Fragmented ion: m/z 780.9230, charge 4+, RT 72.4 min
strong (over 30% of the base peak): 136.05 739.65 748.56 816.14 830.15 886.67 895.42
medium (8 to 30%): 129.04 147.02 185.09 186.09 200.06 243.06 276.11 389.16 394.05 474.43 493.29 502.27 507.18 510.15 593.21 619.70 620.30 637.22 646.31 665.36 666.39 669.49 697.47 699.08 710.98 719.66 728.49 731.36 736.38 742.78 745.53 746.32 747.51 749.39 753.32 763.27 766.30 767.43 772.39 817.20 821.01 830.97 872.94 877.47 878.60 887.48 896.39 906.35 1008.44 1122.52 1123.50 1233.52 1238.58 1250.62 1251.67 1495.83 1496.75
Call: FGKFIRINFDVTGYIVGANIETYLLEK
Reliability: 99%
Modified residues: none | Theoretical neutral mass: 3119.6696 Da | Error: -2.1 ppm | Explained intensity: 57% | Backbone bonds with an ion: 16 of 26 | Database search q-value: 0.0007 | Measured neutral mass: 3119.663 Da | Residues whose order the peaks leave open: F1-I5, R6-D10, T12-G13, G17-A18
Identified fragments: 147.02 = y_1; 276.11 = y_2; 389.16 = y_3; 502.27 = y_4; 665.36 = y_5; 766.30 = y_6; 895.42 = y_7; 1008.44 = y_8; 1122.52 = y_9; 1250.62 = y_11; 593.21 = b_5; 1238.58 = b_10; 620.30 = b_10++; 669.49 = b_11++; 1495.83 = b_13; 748.56 = b_13++; 830.15 = b_14++; 886.67 = b_15++; 129.04 = y_1-H2O; 731.36 = b_6-H2O; 821.01 = b_14-H2O++; 877.47 = b_15-H2O++ or y_7-H2O; 136.05 = Y immonium; 666.39 = y_5 M+1; 767.43 = y_6 M+1; 896.39 = y_7 M+1; 1496.75 = b_13 M+1

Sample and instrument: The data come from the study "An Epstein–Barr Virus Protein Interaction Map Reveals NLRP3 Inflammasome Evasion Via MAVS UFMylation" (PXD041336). This one is from Homo sapiens. Recorded for this sample: strain: P3HR-1 ZHT/RHT (Burkitt lymphoma B cell line, type II EBV); material: cells; genotype: doxycycline-inducible HA-tagged EBV ORF; treatment: lytic induction (4-hydroxytamoxifen 400 nM and sodium butyrate 500 µM) plus doxycycline 5 µg/ml bait induction; time: 24 h lytic induction, 15 h doxycycline; medium: RPMI-1640 with 10% FBS; extract: anti-HA affinity purification, HA peptide elution. Digest: trypsin. Fragment spectra were generated by HCD and measured on Orbitrap Fusion Lumos. Expect fragment mass errors of up to 0.5 m/z.